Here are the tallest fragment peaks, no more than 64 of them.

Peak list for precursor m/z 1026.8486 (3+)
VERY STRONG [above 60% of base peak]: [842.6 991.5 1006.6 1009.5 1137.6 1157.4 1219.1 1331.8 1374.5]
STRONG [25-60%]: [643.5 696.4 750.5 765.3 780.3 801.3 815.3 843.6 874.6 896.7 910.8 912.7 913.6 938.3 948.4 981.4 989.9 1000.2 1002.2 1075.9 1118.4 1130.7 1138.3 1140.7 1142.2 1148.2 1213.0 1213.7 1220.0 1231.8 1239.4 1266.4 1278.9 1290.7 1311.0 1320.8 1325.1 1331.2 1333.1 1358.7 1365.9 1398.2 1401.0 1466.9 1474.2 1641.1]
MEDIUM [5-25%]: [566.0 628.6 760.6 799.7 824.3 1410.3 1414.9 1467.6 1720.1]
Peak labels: 842.6 = y8, 1320.8 = y13, 874.6 = y17²⁺, 991.5 = b8, 1331.8 = b11, 780.3 = b13²⁺, 989.9 = b17²⁺, 1075.9 = b19²⁺, 1325.1 = b24²⁺, 1374.5 = b25²⁺, 1466.9 = b27²⁺, 1410.3 = y26-H2O²⁺, 1474.2 = y27-H2O²⁺, 843.6 = y8 M+1
Putative IDs:
1) IQFMNNQDVQIQVLSYGNGSPSNLVGQK	60%

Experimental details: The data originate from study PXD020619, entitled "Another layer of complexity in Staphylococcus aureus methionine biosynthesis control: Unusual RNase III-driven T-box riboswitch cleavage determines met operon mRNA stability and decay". Sample: Staphylococcus aureus subsp. aureus str. Newman. The sample: strain: Newman; material: cells; medium: chemically defined medium without methionine; treatment: methionine addition after methionine deprivation; dose: 10 mM methionine. Protease: trypsin. Low-resolution MS/MS; allow 0.5 m/z on fragment masses.